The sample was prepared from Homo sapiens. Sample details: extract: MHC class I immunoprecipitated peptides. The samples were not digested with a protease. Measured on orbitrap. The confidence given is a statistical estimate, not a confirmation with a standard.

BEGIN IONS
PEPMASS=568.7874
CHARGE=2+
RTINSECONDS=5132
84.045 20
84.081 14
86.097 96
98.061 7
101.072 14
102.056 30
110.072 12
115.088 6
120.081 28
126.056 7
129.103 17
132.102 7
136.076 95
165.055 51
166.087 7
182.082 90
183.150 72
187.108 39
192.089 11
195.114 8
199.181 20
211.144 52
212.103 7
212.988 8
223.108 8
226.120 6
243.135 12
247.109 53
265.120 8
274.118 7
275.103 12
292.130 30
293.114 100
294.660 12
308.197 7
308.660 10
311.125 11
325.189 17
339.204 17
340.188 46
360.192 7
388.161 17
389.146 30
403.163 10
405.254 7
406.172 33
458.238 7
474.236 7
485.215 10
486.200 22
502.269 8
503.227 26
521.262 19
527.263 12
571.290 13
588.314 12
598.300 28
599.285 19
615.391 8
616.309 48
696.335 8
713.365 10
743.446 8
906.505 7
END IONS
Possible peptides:
* QYNPLPIEY 99%
Chemical formula: C54H77N11O16
Calculated mass: 1135.5550 Da
Mass error: +4.6 ppm
Bonds covered: 7 of 8
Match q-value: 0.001
Protein match: Protein spire homolog 1 (SPIRE1, Q08AE8)
Residues: 293-301
Protein's organism: Homo sapiens
Neutral mass: 1135.560 Da
Order not fixed by the main ion series: Q1-Y2
Marked peaks:
mz,ion
84.045,immonium E-18
86.097,immonium L/I
101.072,a1
102.056,immonium E
136.076,immonium Y
182.082,y1
183.150,int. PL-28
211.144,int. PL
212.103,int. NP
243.135,int. IE
274.118,b2-18
275.103,b2-17
292.130,b2
293.114,y2-18
308.197,int. PLP
311.125,y2
325.189,int. NPL
340.188,int. PIE
388.161,b3-18
389.146,b3-17
406.172,b3
485.215,b4-18
486.200,b4-17
503.227,b4
521.262,y4
588.314,a5
598.300,b5-18
599.285,b5-17
616.309,b5
696.335,b6-17
713.365,b6